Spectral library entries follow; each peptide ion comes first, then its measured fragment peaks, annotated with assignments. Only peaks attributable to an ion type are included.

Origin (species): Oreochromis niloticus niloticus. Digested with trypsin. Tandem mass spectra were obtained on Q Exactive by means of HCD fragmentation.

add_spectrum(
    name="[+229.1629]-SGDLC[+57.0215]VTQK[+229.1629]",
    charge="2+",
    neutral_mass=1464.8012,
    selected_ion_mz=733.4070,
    peaks=[(133.04, 27, "immonium C(cam)"), (230.17, 1000, "intact tag"), (289.21, 74, "a1"), (317.20, 148, "b1"), (329.18, 24, "int(VTQ)"), (374.22, 40, "b2"), (376.28, 376, "y1"), (487.31, 24, "y2-NH3"), (489.25, 566, "b3"), (504.33, 124, "y2"), (574.34, 19, "a4"), (602.33, 86, "b4"), (605.38, 241, "y3"), (704.45, 73, "y4"), (724.40, 71, "prec-H2O++"), (762.36, 206, "b5"), (833.44, 57, "a6"), (861.43, 105, "b6"), (864.48, 77, "y5"), (944.47, 26, "b7-H2O"), (962.48, 56, "b7"), (977.56, 138, "y6"), (1062.54, 22, "a8"), (1090.54, 55, "b8")]
)
Probability: 99%

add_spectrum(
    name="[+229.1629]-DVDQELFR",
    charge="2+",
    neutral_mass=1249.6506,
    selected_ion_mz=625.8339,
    peaks=[(101.07, 173, "immonium Q"), (102.06, 147, "immonium E"), (112.09, 70, "immonium R-NH3"), (120.08, 417, "immonium F"), (157.11, 50, "y1-H2O"), (158.09, 178, "y1-NH3"), (175.12, 787, "y1"), (230.17, 1000, "intact tag"), (305.16, 185, "y2-NH3"), (345.20, 199, "b1"), (416.27, 31, "a2"), (435.27, 155, "y3"), (444.27, 65, "b2"), (559.29, 410, "b3"), (616.83, 52, "prec-H2O++"), (675.35, 45, "y5-NH3"), (687.35, 119, "b4"), (692.37, 301, "y5"), (788.40, 79, "a5"), (807.40, 65, "y6"), (816.40, 300, "b5"), (906.47, 140, "y7"), (929.48, 103, "b6")]
)
Probability: 99%

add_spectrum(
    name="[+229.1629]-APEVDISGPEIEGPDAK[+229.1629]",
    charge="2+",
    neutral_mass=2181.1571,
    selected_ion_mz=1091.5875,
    peaks=[(199.11, 57, "int(PE-CO)"), (227.10, 205, "int(PE)"), (230.17, 982, "intact tag"), (273.21, 438, "a1"), (284.12, 36, "int(GPE)"), (301.21, 924, "b1"), (326.17, 77, "int(PEV)"), (371.16, 26, "int(SGPE)"), (376.28, 304, "y1"), (398.26, 32, "b2"), (441.20, 201, "int(PEVD)"), (447.31, 1000, "y2"), (499.31, 67, "a3"), (527.30, 272, "b3"), (545.31, 23, "y3-NH3"), (554.28, 60, "int(PEVDI)"), (598.38, 61, "a4"), (626.37, 149, "b4"), (659.39, 217, "y4"), (716.42, 558, "y5"), (741.40, 719, "b5"), (826.49, 27, "a6"), (827.44, 47, "y6-H2O"), (845.46, 226, "y6"), (854.48, 201, "b6"), (913.52, 29, "a7"), (923.50, 27, "b7-H2O"), (941.51, 171, "b7"), (958.54, 115, "y7"), (998.54, 115, "b8"), (1082.58, 75, "prec-H2O++"), (1184.64, 136, "y9"), (1196.64, 28, "a10"), (1224.63, 110, "b10"), (1241.66, 191, "y10"), (1310.69, 39, "y11-H2O"), (1328.69, 245, "y11"), (1337.72, 70, "b11"), (1441.78, 135, "y12"), (1466.76, 112, "b12"), (1523.79, 25, "b13"), (1524.79, 27, "b13 iso1"), (1556.80, 62, "y13"), (1655.87, 32, "y14"), (1735.86, 104, "b15"), (1881.97, 116, "y16")]
)
Probability: 99%